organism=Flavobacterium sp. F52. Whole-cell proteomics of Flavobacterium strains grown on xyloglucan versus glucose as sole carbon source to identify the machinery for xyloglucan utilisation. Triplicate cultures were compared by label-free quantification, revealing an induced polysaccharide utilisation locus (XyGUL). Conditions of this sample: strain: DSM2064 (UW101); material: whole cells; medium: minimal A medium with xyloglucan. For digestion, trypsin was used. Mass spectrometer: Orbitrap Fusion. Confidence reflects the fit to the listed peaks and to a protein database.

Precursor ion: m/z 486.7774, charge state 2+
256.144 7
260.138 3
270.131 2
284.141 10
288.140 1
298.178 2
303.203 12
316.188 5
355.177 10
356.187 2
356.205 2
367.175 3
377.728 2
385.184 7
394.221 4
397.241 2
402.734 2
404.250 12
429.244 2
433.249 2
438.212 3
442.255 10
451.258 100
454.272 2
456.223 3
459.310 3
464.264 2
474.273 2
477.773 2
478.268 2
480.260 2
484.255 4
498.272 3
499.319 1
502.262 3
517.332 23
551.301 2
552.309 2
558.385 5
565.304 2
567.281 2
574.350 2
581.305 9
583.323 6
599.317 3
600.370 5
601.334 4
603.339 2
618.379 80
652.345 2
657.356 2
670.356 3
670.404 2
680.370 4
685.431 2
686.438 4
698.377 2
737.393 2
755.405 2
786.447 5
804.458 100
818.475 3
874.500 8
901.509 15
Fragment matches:
303.203,y3 +VGK
404.250,y4 +T
517.332,y5 +L
618.379,y6 +T
804.458,y7 +W
402.734,y7(2+)
901.509,y8 +P
451.258,y8(2+)
355.177,b3 +APW
456.223,b4 +T
670.356,b6 +LT
499.319,y5-H2O
600.370,y6-H2O
786.447,y7-H2O
394.221,y7-NH3(2+)
442.255,y8-H2O(2+)
438.212,b4-H2O
551.301,b5-H2O
652.345,b6-H2O
477.773,precursor-H2O(2+)
478.268,precursor-NH3(2+)
256.144,int. PW-CO
284.141,int. PW
298.178,int. TLT-H2O
316.188,int. TLT
367.175,int. PWT-H2O
385.184,int. PWT
498.272,int. PWTL
502.262,int. WTLT
599.317,int. PWTLT
Proposed peptides:
1. APWTLTVGK (0.99)
PTMs: none; Elemental formula: C46H73N11O12; Calculated monoisotopic mass: 971.5440 Da; Precursor error: -3.9 ppm; Explained intensity: 82%; Cleavages seen: 6 of 8; Observed mass: 971.540 Da; Residues the ladder does not order: V7-K9